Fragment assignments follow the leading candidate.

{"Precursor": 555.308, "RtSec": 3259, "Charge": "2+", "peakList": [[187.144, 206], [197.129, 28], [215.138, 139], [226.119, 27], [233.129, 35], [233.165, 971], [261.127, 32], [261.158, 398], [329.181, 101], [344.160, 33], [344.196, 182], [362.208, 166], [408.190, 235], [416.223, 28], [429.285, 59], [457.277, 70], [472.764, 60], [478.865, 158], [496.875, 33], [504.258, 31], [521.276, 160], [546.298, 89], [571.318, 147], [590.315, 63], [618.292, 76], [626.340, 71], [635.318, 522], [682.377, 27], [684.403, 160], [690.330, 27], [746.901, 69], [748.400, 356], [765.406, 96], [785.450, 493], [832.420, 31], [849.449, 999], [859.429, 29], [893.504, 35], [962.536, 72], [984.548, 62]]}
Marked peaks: {"y3 +M[+15.9949]NK": 408.190, "y4 +I": 521.276, "y5 +N": 635.318, "y6 +I": 748.400, "y8 +LT": 962.536, "b2 +FL": 261.158, "b3 +T": 362.208, "b7": 849.449, "y4-NH3": 504.258, "y5-NH3": 618.292, "y7-CH4SO": 785.450, "y7-H2O++": 416.223, "y8-H2O++": 472.764, "b3-H2O": 344.196, "b4-H2O": 457.277, "b5-H2O": 571.318, "b6-H2O": 684.403, "b7-NH3": 832.420, "a2": 233.165, "precursor-H2O++": 546.298, "int(LT-CO)": 187.144, "int(LT-H2O)": 197.129, "int(LT)": 215.138, "int(IM[+15.9949])": 261.127, "int(TIN)": 329.181}
Ranked matches:
1) FLTINIM[+15.9949]NK: 99%
Backbone bonds with an ion: 7 of 8; Protein match: Prolyl endopeptidase-like (PREPL, Q4J6C6); Protein positions: 264-272; Species: Homo sapiens; Observed mass: 1108.601 Da

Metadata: Organism: Homo sapiens. The sample: material: exosomes (extracellular vesicles) from AML blasts; clinical group: acute myeloid leukemia; method: LC-MS/MS, Q Exactive. Proteins were cut into peptides with trypsin. The peptide ions were fragmented by HCD.